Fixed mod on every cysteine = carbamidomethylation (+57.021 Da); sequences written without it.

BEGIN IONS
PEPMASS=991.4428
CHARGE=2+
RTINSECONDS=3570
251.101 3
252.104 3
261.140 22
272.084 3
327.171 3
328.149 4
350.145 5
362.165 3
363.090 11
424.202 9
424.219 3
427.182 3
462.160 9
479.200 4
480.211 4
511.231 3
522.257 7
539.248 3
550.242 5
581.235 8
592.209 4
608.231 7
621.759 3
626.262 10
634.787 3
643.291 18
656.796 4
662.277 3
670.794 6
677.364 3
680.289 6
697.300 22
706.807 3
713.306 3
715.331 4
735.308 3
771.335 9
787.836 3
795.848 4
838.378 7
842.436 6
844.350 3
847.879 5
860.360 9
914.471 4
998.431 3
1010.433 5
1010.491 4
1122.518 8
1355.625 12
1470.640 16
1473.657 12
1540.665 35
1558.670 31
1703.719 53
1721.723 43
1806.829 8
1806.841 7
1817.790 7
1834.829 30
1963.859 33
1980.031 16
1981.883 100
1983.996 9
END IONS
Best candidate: SCDVFKGNTLYADSYLE
P(correct): 99%
Elemental formula: C87H128N20O31S | Calculated monoisotopic mass: 1980.8775 Da | Mass error: -3.3 ppm | Explained intensity: 51% | Cleavages seen: 9 of 16 | Cleavage: one end was not made by the enzyme
Fragment ions:
  251.101 internal SY
  261.140 y2
  362.165 internal DVF
  363.090 b3
  424.202 y3
  462.160 b4
  511.231 y4
  626.262 y5
  634.787 b11-NH3++
  643.291 b11++
  697.300 y6
  771.335 b14-NH3++
  860.360 y7
  1122.518 b10
  1355.625 y12-H2O
  1540.665 b14-H2O
  1558.670 b14
  1703.719 b15-H2O
  1721.723 b15
  1806.829 a16
  1817.790 b16-NH3
  1834.829 b16

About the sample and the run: The protease here was trypsin.